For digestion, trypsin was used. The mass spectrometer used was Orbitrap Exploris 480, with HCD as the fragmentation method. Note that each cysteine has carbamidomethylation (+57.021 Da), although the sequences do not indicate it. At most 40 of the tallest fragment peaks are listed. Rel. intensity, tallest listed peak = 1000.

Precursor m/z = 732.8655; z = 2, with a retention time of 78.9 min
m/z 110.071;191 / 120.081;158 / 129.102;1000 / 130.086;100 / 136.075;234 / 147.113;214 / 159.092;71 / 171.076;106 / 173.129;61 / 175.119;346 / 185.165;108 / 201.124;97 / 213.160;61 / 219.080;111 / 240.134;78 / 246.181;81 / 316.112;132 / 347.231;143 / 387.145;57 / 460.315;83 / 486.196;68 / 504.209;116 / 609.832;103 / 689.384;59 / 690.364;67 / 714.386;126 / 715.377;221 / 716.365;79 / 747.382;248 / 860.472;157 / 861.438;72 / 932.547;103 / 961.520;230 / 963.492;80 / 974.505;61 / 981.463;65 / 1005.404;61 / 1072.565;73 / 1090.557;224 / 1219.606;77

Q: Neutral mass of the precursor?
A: Applying (m/z − 1.00728) × 2 yields 1463.716 Da.

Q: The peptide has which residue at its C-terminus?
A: K, that is, lysine.

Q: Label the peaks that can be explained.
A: y1 +K 147.113 | y2 +V 246.181 | y3 +T 347.231 | y4 +I 460.315 | y6 +DD 690.364 | y7 +G 747.382 | y8 +L 860.472 | y9 +T 961.520 | y10 +E 1090.557 | y11++ +K 609.832 | b4 504.209 | b9 1005.404 | y1-H2O 129.102 | y1-NH3 130.086 | y10-H2O 1072.565 | b4-H2O 486.196 | a2 219.080

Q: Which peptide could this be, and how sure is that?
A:
1. DMKETLGDDITVK: 0.99

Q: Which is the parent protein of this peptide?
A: Signal peptide peptidase-like 2A (Sppl2a, Q9JJF9), residues 150 to 162.

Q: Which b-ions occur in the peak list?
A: b4 and b9.